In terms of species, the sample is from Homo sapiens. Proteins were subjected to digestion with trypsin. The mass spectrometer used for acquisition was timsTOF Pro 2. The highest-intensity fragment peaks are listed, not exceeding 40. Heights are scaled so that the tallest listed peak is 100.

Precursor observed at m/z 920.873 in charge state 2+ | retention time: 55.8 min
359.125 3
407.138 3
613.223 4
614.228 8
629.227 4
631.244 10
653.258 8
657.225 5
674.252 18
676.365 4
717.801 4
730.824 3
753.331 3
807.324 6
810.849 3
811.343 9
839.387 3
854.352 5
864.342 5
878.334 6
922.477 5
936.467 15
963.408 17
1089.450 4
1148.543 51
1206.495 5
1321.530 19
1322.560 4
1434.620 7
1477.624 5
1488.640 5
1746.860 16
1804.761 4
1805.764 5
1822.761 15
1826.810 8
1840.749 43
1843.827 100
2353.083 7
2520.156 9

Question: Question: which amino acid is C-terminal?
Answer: Aspartate (D).

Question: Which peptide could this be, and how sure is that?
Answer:
- GDRSEDFGVNEDLADSD 0.99

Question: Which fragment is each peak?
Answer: 1840.749 parent, 1321.530 b12, 963.408 b9, 1434.620 b13, 878.334 y8, 807.324 b7, 1206.495 b11, 864.342 b8, 1488.640 b14-NH3, 854.352 b16^2, 717.801 b13^2, 407.138 y4, 753.331 b14^2, 810.849 b15^2

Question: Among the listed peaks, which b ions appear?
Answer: b7, b8, b9, b11, b12, b13, b14, b15 and b16.

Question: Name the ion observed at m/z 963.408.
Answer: m/z 963.408 is b9: the first 9 residues (GDRSEDFGV), charge 1+.

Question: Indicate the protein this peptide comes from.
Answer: Annexin A1 (ANXA1, P04083), residues 186 to 202.